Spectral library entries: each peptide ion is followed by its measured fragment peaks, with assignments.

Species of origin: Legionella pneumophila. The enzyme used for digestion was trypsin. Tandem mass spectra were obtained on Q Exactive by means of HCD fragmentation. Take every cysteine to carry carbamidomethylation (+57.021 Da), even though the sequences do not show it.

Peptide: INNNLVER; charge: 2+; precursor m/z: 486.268
101.07  10, 110.07  17, 127.09  14, 129.07  10, 129.10  38, 132.08  9, 132.10  20, 136.08  15, 141.10  15, 143.12  41,
147.08  9, 147.11  18, 157.13  11, 169.10  8, 171.11  19, 171.15  13, 173.13  11, 175.09  9, 175.12  43 [y1], 183.11  18,
183.15  27, 186.09  10, 187.14  8, 200.14  12 [a2], 201.12  8, 203.08  11, 211.11  20 [b2-NH3], 211.14  18, 214.57  24, 228.13  30 [b2],
229.09  16 [int(NN)], 240.10  8, 243.13  9, 274.19  9, 282.18  10, 287.13  8 [y2-NH3], 300.16  8, 302.36  23, 304.16  30 [y2], 342.21  9,
401.20  35, 403.23  61 [y3], 413.17  15, 422.17  8, 439.19  10 [b4-NH3], 516.31  28 [y4], 518.26  15, 613.33  8 [y5-NH3], 614.35  10, 630.36  40 [y5],
633.31  15, 656.37  12, 684.37  12, 703.34  10, 704.35  20, 727.38  13 [y6-NH3], 744.40  100 [y6], 769.46  10, 801.40  20, 824.39  9,
840.42  10, 841.42  35 [y7-NH3], 858.44  89 [y7], 869.41  31
ID confidence: 99%

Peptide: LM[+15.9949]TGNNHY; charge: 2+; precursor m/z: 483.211
110.07  25 [imm(H)], 113.07  2, 115.09  5, 129.10  4, 131.08  7, 136.08  9 [imm(Y)], 141.07  3, 146.06  3, 147.11  2, 159.08  7,
165.05  3, 169.13  14, 175.12  3, 180.10  100, 182.08  4 [y1], 197.13  10 [b2-CH4SO], 201.12  5, 213.97  7, 215.14  4, 235.07  3,
244.10  7, 256.09  5, 261.13  16 [b2], 274.10  4, 298.18  2 [b3-CH4SO], 301.13  3 [y2-H2O], 302.36  4, 302.37  3, 319.14  17 [y2], 347.20  4,
362.17  2 [b3], 399.13  3, 417.66  5 [y7-H2O++], 423.17  3 [int(GNNH)], 433.18  6 [y3], 462.23  4, 465.28  4, 479.20  3, 496.23  9, 506.21  3,
507.19  3, 524.22  12, 542.23  4, 547.23  5 [y4], 577.26  9, 578.26  9, 583.28  3 [b6-CH4SO], 587.22  5 [y5-NH3], 604.25  22 [y5], 640.37  3,
670.26  3, 687.29  10 [y6-H2O], 688.27  12 [y6-NH3], 690.34  3, 691.35  7, 705.30  54 [y6], 715.28  5, 723.33  6, 741.41  3, 770.32  4,
788.33  9 [y7-CH4SO], 806.37  9, 834.32  5 [y7-H2O], 852.33  9 [y7]
ID confidence: 99%